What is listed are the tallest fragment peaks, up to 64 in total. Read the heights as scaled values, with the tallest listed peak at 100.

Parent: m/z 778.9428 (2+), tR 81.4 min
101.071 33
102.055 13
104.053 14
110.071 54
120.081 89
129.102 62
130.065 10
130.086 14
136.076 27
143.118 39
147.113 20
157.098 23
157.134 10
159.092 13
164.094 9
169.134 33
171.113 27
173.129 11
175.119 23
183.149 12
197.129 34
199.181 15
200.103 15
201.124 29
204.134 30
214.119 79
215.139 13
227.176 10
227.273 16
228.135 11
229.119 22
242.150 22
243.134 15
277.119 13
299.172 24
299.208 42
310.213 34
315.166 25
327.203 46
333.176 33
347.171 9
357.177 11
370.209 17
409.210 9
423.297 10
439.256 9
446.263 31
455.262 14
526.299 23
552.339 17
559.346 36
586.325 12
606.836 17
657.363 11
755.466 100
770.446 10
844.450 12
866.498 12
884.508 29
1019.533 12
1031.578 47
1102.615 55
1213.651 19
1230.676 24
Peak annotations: y1+ 147.113, y2+ 204.134, y3+ 333.176, y4+ 446.263, y5+ 559.346, y7+ 755.466, y8+ 884.508, y9+ 1031.578, y10+ 1102.615, y11+ 1230.676, b1+ 157.098, b2+ 214.119, b3+ 327.203, b4+ 455.262, b5+ 526.299, y1-NH3+ 130.086, y3-H2O+ 315.166, y8-H2O+ 866.498, y11-NH3+ 1213.651, y11-H2O++ 606.836, a1+ 129.102, a3+ 299.208, internal GI-CO 143.118, internal PV-CO 169.134, internal GI 171.113, internal PV 197.129, internal LI-CO 199.181, internal QA 200.103, internal IE-CO 215.139, internal LI 227.176, internal IQ 242.150, internal IE 243.134, internal FE 277.119, internal GIQ 299.172, internal PVL 310.213, internal QAF 347.171, internal GIQA 370.209, internal PVLI 423.297, internal EPVL 439.256, internal PVLIE 552.339, Q immonium 101.071, E immonium 102.055, F immonium 120.081
Suggested sequence: (+43.01)-LGIQAFEPVLIEGK
Probability correct: 90%
Not ruled out: -
PTMs: carbamylation on the N-terminus; Formula: C72H117N17O21; Mass error: +6.5 ppm; Intensity explained: 79%; Cleavages seen: 12 of 13

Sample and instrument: Cleaved with trypsin. Peptides were fragmented with HCD.